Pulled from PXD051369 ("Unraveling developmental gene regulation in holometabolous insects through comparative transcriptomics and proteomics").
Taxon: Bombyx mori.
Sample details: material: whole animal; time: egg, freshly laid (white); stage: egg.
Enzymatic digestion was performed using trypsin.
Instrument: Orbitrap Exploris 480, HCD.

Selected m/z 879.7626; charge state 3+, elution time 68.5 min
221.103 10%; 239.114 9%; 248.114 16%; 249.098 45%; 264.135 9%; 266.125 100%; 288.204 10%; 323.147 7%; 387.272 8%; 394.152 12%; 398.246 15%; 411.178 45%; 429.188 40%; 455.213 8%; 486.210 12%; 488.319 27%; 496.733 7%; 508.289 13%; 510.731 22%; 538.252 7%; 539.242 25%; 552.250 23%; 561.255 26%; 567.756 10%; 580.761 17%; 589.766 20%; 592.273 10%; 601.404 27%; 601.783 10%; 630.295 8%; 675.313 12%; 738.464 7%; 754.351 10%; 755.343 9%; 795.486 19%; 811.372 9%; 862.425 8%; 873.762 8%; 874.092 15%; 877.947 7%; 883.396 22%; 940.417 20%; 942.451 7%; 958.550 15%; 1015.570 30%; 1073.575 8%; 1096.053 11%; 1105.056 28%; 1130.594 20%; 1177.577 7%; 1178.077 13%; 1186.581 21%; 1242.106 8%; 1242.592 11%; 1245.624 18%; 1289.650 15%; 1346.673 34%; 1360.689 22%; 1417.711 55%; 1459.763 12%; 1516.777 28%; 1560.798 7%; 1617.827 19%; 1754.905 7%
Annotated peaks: y2+ (288.204) | y3+ (387.272) | y4+ (488.319) | y5+ (601.404) | y6+ (795.486) | y6++ (398.246) | y7+ (958.550) | y8+ (1015.570) | y8++ (508.289) | y9+ (1130.594) | y10+ (1245.624) | y11+ (1346.673) | y12+ (1417.711) | y13+ (1516.777) | y14+ (1617.827) | y15++ (877.947) | y19++ (1105.056) | y20++ (1186.581) | b2+ (266.125) | b3+ (429.188) | b6+ (754.351) | b7+ (883.396) | b8++ (510.731) | b9++ (561.255) | y19-H2O++ (1096.053) | y20-H2O++ (1177.577) | y20-NH3++ (1178.077) | y21-NH3++ (1242.106) | b2-H2O+ (248.114) | b2-NH3+ (249.098) | b3-H2O+ (411.178) | b9-H2O++ (552.250) | b10-H2O++ (601.783) | prec-H2O+++ (873.762) | prec-NH3+++ (874.092) | int(HT-H2O) (221.103) | int(HT) (239.114) | int(PVEE) (455.213) | int(PVEEH) (592.273)
Peptide matches: {"HQYPVEEHTVATDDGYH[Carbamidomethyl]LTVLR": "probable, 90%"}
Mods: carbamidomethylation on H17; Formula: C116H173N33O38; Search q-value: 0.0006; From protein: Egg-specific protein (693022, Q17219); Residues: 199-220; Precursor neutral mass: 2636.266 Da; Residues the ladder does not order: H1-Q2, P4-E6, L21-R22